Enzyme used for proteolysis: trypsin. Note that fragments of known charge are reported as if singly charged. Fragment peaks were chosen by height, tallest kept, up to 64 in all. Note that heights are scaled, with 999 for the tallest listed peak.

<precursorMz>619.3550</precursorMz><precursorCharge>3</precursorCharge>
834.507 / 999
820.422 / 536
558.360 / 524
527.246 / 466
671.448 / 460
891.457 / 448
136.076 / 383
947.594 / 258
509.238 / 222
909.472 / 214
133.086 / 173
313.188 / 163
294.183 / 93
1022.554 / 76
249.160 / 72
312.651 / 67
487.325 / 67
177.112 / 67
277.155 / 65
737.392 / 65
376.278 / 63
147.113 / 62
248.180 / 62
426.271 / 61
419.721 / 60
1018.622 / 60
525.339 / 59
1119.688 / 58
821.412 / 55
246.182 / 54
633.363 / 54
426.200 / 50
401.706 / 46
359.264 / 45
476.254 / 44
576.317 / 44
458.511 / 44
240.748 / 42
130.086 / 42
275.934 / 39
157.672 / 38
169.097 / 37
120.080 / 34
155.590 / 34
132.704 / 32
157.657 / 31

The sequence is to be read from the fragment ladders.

The uncharged mass of the precursor at m/z 619.3550 (3+) is 1855.043 Da.

y ladder, read from the C-terminal end, beginning with water plus a proton (19.018):
y1 147.113: +128.095 = K
y2 246.182: +99.069 = V
y3 359.264: +113.082 = L/I
y4 487.325: +128.061 = Q
y5 558.360: +71.035 = A
y6 671.448: +113.088 = L/I
y7 834.507: +163.059 = Y
y8 947.594: +113.087 = L/I
y9 1018.622: +71.028 = A
y10 1119.688: +101.066 = T
Remaining mass between the last y ion and MH+: 736.36 = a gap that this step does not resolve

From a start of one proton (1.007), the b ions read from the N-terminal end:
b2 169.097: +168.090 = possibly A + P (order not shown)
b4 426.200: +257.103 = possibly A + W, or C(+57.02) + P, or E + Q (order not shown)
b5 527.246: +101.046 = T
b7 737.392: +210.146 = possibly L/I + P (order not shown)
b9 909.472: +172.080 = possibly A + T (order not shown)
b10 1022.554: +113.082 = L/I

That gives [168.090][257.103]T[210.146]TALYLAQLVK; these steps do not settle the rest. Read L as L or I.

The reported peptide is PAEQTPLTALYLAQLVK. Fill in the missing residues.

The gap of 168.090 is PA, calculated 168.090.
The gap of 257.103 is EQ, calculated 257.101.
The gap of 210.146 is PL, calculated 210.137.
Whole peptide: calculated 1855.046 Da, measured 1855.043.

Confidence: high, 99%
Peak identities: 834.51 -> y(7); 820.42 -> b(8)-H2O; 558.36 -> y(5); 527.25 -> b(5); 671.45 -> y(6); 891.46 -> b(9)-H2O; 136.08 -> imm. Y; 947.59 -> y(8); 509.24 -> b(5)-H2O; 909.47 -> b(9); 313.19 -> internal LAQ; 1022.55 -> b(10); 249.16 -> internal LY-CO; 487.33 -> y(4); 277.16 -> internal LY; 737.39 -> b(7); 147.11 -> y(1); 426.27 -> internal LAQL; 1018.62 -> y(9); 1119.69 -> y(10); 821.41 -> b(8)-NH3; 246.18 -> y(2); 426.20 -> b(4); 359.26 -> y(3); 476.25 -> internal YLAQ; 130.09 -> y(1)-NH3; 169.10 -> b(2)